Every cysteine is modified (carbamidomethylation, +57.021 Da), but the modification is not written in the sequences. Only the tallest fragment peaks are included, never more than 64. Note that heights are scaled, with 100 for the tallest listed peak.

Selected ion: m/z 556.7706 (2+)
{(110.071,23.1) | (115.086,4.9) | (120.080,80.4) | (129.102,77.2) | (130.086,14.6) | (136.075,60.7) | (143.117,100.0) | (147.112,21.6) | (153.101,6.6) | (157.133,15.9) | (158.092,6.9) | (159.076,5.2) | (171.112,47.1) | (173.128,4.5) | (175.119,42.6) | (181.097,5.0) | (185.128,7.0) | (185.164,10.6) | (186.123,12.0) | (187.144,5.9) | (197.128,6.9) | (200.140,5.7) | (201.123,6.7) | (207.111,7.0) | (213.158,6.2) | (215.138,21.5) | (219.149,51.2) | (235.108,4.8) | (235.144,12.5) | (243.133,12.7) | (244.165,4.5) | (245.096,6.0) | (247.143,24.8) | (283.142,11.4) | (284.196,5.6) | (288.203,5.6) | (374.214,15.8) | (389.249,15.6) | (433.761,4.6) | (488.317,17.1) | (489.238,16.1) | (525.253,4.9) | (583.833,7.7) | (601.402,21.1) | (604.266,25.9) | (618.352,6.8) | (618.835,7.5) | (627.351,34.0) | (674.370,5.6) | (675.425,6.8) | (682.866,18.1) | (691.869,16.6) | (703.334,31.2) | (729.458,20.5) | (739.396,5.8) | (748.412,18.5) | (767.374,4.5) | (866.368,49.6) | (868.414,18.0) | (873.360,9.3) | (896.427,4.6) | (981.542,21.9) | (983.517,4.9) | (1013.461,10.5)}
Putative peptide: VFYVDDQAR
ID confidence: 0.99
Runners-up: n/a
Modifications: none | Error: -2.9 ppm | Matched intensity: 31% | Backbone bonds with an ion: 7 of 8 | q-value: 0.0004 | Observed mass: 1111.527 Da | Stretches of unproven order: Q7-A8
Peak labels: F immonium = 120.080; Y immonium = 136.075; y1-NH3 = 158.092; y1 = 175.119; a2 = 219.149; b2 = 247.143; y3 = 374.214; y4 = 489.238; y5 = 604.266; y6 = 703.334; y8 = 1013.461

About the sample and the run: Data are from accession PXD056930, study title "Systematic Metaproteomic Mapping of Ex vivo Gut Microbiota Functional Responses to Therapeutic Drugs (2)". The sample: organism: human gut metagenome; material: feces (ex vivo cultured gut microbiota). Digestion: trypsin. Data were collected with HCD fragmentation on Orbitrap Exploris 480.